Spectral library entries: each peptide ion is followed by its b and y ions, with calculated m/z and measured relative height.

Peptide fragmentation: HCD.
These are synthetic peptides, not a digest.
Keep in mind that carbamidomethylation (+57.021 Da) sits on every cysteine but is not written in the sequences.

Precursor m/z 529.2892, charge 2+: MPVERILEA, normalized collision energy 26
{463.769, 999} <y(8)++>,
{926.531, 729} <y(8)>,
{829.478, 420} <y(7)>,
{484.765, 270} <b(8)++>,
{730.409, 220} <y(6)>,
{839.481, 160} <b(7)>,
{328.169, 90} <b(3)>,
{219.098, 70} <y(2)>,
{229.101, 60} <b(2)>,
{420.244, 50} <b(7)++>,
{968.523, 50} <b(8)>,
{601.367, 40} <y(5)>,
{726.397, 40} <b(6)>,
{613.313, 30} <b(5)>

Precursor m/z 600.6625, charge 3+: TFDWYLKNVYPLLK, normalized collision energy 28
{776.432, 999} <y(12)++>,
{470.334, 220} <y(4)>,
{718.919, 220} <y(11)++>,
{849.966, 210} <y(13)++>,
{249.123, 170} <b(2)>,
{846.508, 150} <y(7)>,
{633.397, 140} <y(5)>,
{625.879, 130} <y(10)++>,
{364.150, 80} <b(3)>,
{974.603, 70} <y(8)>,
{260.197, 60} <y(2)>,
{487.805, 60} <y(8)++>,
{147.113, 50} <y(1)>,
{544.347, 40} <y(9)++>,
{732.465, 40} <y(6)>,
{1087.687, 40} <y(9)>,
{1068.515, 30} <b(8)>,
{713.293, 20} <b(5)>,
{826.377, 20} <b(6)>,
{1167.583, 20} <b(9)>,
{1250.751, 20} <y(10)>,
{534.761, 10} <b(8)++>,
{550.230, 10} <b(4)>

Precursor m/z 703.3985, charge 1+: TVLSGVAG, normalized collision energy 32
{201.123, 999} <b(2)>,
{458.261, 310} <b(5)>,
{314.207, 300} <b(3)>,
{557.329, 180} <b(6)>,
{147.076, 130} <y(2)>,
{401.239, 120} <b(4)>,
{390.198, 100} <y(5)>,
{503.282, 100} <y(6)>,
{303.166, 40} <y(4)>,
{628.366, 40} <b(7)>,
{246.145, 30} <y(3)>

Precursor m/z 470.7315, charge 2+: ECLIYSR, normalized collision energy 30
{425.214, 999} <y(3)>,
{651.382, 789} <y(5)>,
{538.298, 769} <y(4)>,
{262.151, 230} <y(2)>,
{175.119, 220} <y(1)>,
{290.081, 180} <b(2)>,
{811.413, 70} <y(6)>,
{403.165, 50} <b(3)>,
{269.653, 20} <y(4)++>

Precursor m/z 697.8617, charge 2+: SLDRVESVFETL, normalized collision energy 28
{886.463, 999} <b(8)>,
{1162.574, 959} <b(10)>,
{233.150, 889} <y(2)>,
{1033.531, 719} <b(9)>,
{700.362, 260} <b(6)>,
{132.102, 180} <y(1)>,
{632.314, 180} <b(11)++>,
{581.791, 150} <b(10)++>,
{787.394, 140} <b(7)>,
{517.269, 100} <b(9)++>,
{509.261, 90} <y(4)>,
{362.192, 80} <y(3)>,
{443.735, 80} <b(8)++>,
{1263.622, 80} <b(11)>,
{201.123, 70} <b(2)>,
{571.320, 60} <b(5)>,
{472.251, 50} <b(4)>,
{394.201, 30} <b(7)++>

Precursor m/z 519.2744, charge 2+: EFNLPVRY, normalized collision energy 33
{534.303, 999} <y(4)>,
{761.430, 310} <y(6)>,
{647.388, 130} <y(5)>,
{338.182, 80} <y(2)>,
{391.161, 70} <b(3)>,
{277.118, 60} <b(2)>,
{437.251, 60} <y(3)>,
{182.081, 40} <y(1)>,
{267.655, 30} <y(4)++>,
{908.499, 10} <y(7)>

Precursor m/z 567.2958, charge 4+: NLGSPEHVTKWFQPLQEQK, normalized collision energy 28
{680.350, 999} <y(17)+++>,
{742.409, 470} <y(6)>,
{632.332, 460} <y(15)+++>,
{541.276, 180} <b(14)+++>,
{228.134, 150} <b(2)>,
{661.343, 150} <y(16)+++>,
{718.044, 150} <y(18)+++>,
{147.113, 110} <y(1)>,
{371.708, 110} <y(6)++>,
{556.967, 110} <y(13)+++>,
{766.417, 100} <y(12)++>,
{834.946, 90} <y(13)++>,
{532.273, 80} <y(4)>,
{716.883, 70} <y(11)++>,
{275.171, 60} <y(2)>,
{645.357, 50} <y(5)>,
{947.994, 50} <y(15)++>,
{870.468, 40} <y(7)>,
{1017.536, 40} <y(8)>,
{404.214, 30} <y(3)>,
{468.233, 20} <b(9)++>,
{664.671, 20} <b(17)+++>,
{707.357, 20} <b(18)+++>,
{899.468, 20} <y(14)++>,
{1203.616, 20} <y(9)>,
{599.981, 10} <y(14)+++>,
{666.359, 10} <y(10)++>